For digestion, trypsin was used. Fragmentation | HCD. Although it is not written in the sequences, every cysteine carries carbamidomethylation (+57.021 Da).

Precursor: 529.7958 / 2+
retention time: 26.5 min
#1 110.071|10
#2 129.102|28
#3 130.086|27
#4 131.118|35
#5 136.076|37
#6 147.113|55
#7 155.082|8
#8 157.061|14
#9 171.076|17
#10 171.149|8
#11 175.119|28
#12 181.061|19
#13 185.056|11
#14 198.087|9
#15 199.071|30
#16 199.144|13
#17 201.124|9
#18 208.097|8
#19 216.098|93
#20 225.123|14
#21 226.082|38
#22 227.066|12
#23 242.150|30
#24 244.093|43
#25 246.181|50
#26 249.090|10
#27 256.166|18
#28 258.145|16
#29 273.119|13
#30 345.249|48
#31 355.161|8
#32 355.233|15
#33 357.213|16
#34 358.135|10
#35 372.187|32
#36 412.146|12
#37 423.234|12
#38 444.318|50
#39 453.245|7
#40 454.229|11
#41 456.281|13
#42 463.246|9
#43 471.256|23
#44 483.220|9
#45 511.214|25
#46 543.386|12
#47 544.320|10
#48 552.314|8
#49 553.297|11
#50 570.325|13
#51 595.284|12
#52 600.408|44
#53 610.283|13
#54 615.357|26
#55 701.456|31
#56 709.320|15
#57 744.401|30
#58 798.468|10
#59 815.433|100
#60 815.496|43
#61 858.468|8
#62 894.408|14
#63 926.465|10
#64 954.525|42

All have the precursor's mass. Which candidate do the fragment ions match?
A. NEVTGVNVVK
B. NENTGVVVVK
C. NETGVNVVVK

The answer is B, NENTGVVVVK. The b and y ions that match come to 5 for A, 10 for B and 6 for C.

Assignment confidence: confident, 99%
Assignments:
  129.10 y1-H2O
  130.09 y1-NH3
  147.11 y1
  216.10 a2
  226.08 b2-H2O
  227.07 b2-NH3
  244.09 b2
  246.18 y2
  256.17 internal GVV
  258.15 internal TGV
  273.12 internal NTG
  345.25 y3
  355.23 internal GVVV
  357.21 internal TGVV
  358.14 b3
  372.19 internal NTGV
  444.32 y4
  543.39 y5
  600.41 y6
  701.46 y7
  798.47 y8-NH3
  815.50 y8